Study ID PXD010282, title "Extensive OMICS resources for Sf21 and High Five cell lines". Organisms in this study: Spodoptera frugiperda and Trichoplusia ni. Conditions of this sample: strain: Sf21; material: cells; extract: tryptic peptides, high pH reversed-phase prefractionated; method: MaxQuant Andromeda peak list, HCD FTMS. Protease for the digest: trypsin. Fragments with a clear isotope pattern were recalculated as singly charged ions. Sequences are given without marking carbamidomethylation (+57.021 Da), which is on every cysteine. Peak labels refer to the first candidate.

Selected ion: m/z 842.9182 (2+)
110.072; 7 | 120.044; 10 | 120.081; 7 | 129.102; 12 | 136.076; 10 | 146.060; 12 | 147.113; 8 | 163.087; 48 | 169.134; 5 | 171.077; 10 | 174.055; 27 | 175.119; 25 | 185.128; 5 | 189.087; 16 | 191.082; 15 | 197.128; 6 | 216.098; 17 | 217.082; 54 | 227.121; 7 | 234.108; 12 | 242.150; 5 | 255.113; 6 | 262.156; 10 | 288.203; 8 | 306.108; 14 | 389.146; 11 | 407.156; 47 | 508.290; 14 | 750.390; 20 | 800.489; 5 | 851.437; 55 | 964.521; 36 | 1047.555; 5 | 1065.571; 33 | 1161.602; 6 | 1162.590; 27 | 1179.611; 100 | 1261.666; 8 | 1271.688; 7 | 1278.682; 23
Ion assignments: 175.119: y1, 288.203: y2, 508.290: y4, 750.390: y6, 851.437: y7, 964.521: y8, 1065.571: y9, 1179.611: y10, 1278.682: y11, 217.082: b2, 407.156: b3, 1047.555: y9-H2O, 1161.602: y10-H2O, 1162.590: y10-NH3, 389.146: b3-H2O, 189.087: a2, 216.098: internal-NT, 306.108: internal-DW[Trp->Kynurenin], 136.076: imm Y
Interpretation: TDW[Trp->Kynurenin]VNTLTNQGYLR
Match probability: 0.90
Modified residues: oxidation to kynurenine on W3 | Formula: C73H113N21O25 | Error: +0.1 ppm | Explained intensity: 69% | Bond coverage: 10 of 13 | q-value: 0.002 | Stretches of unproven order: T1-D2, N9-Q10, G11-Y12